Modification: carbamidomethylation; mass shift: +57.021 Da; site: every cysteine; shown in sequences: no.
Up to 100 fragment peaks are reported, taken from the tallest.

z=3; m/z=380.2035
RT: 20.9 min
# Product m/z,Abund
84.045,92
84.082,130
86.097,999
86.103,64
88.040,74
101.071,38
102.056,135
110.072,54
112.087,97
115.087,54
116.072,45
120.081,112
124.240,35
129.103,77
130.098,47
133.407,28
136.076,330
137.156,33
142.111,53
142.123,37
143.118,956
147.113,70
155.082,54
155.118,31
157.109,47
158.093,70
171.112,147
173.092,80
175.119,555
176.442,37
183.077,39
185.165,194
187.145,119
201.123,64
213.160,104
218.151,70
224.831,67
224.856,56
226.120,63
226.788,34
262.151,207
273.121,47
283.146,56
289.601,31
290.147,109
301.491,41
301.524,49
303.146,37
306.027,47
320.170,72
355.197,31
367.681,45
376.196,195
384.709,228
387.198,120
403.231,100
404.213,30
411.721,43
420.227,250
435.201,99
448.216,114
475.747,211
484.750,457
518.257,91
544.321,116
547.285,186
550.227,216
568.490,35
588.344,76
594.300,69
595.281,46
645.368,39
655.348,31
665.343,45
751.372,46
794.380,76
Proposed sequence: GLEAPQRPDR
Confidence: firm, 99%
Other candidates: -
Calculated mass: 1137.5891 Da
Precursor mass error: -0.3 ppm
Share of listed intensity explained: 55%
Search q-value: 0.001
Source protein: Protein translocase subunit SecA (secA, A0ABY6I8V9)
Stretches of unproven order: G1-L2, P5-R7
Peak labels: 84.045 (E-H2O immonium), 86.097 (L/I immonium), 88.040 (D immonium), 101.071 (Q immonium), 102.056 (E immonium), 112.087 (R-NH3 immonium), 143.118 (a_2), 157.109 (y_1-H2O), 158.093 (y_1-NH3), 171.112 (b_2), 175.119 (y_1), 226.120 (int. PQ), 273.121 (y_2-NH3), 290.147 (y_2), 376.196 (y_6-NH3++), 384.709 (y_6++), 387.198 (y_3), 420.227 (y_7++), 475.747 (y_8-H2O++), 484.750 (y_8++), 594.300 (int. PQRPD)

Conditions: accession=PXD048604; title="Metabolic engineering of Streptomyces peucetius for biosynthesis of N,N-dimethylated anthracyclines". The sample was prepared from Streptomyces peucetius subsp. caesius. Proteins were subjected to digestion with trypsin. Tandem mass spectra were obtained on Q Exactive HF by means of HCD fragmentation.